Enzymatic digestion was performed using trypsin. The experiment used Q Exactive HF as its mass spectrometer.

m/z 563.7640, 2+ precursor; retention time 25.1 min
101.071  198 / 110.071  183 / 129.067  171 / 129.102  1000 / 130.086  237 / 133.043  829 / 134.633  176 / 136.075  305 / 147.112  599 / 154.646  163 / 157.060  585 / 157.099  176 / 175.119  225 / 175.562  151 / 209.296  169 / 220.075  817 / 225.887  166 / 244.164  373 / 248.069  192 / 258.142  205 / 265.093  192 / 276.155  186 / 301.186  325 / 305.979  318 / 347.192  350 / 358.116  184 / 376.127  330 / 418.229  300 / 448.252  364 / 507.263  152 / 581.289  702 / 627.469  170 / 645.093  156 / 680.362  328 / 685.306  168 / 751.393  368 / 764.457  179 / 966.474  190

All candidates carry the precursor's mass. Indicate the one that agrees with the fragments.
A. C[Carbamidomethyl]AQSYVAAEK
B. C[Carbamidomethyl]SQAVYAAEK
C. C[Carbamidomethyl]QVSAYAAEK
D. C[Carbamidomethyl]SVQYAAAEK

It's B: C[Carbamidomethyl]SQAVYAAEK. Matched b and y ion counts: 6 for A, 9 for B, 6 for C and 6 for D.

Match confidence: 99%
Marked peaks:
101.07 imm. Q
129.10 y1-H2O
130.09 y1-NH3
133.04 a1
136.08 imm. Y
147.11 y1
220.08 a2
248.07 b2
258.14 y2-H2O
276.16 y2
347.19 y3
358.12 b3-H2O
376.13 b3
418.23 y4
581.29 y5
680.36 y6
751.39 y7